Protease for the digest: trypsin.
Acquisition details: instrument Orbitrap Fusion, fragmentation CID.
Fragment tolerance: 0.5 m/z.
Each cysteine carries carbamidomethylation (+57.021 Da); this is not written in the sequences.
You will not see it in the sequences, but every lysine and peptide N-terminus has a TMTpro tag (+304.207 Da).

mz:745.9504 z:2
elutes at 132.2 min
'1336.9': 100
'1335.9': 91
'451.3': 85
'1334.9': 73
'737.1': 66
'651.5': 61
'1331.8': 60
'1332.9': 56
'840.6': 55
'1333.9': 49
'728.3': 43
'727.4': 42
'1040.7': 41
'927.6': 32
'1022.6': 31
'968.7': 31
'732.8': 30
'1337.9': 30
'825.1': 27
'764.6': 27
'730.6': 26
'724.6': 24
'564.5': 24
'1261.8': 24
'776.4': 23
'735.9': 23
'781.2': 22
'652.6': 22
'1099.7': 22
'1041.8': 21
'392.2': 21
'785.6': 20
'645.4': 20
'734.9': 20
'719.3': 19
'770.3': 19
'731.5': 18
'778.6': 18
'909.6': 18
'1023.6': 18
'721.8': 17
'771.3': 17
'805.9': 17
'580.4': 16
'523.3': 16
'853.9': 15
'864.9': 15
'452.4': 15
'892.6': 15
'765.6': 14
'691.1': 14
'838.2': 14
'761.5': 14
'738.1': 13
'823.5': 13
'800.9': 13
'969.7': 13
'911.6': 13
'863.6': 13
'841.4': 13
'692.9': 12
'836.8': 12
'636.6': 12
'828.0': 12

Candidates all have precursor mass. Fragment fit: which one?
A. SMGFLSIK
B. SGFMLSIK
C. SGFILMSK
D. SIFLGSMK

Option A.

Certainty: almost certain, 99%
Identified fragments: 392.2 b1; 451.3 y1; 452.4 y1 isotope; 523.3 b2; 564.5 y2; 580.4 b3; 651.5 y3; 652.6 y3 isotope; 727.4 b4; 737.1 parent-H2O 2+; 764.6 y4; 765.6 y4 isotope; 840.6 b5; 841.4 b5 isotope; 909.6 b6-H2O; 911.6 y5; 927.6 b6; 968.7 y6; 969.7 y6 isotope; 1022.6 b7-H2O; 1023.6 b7-H2O isotope; 1040.7 b7; 1041.8 b7 isotope; 1099.7 y7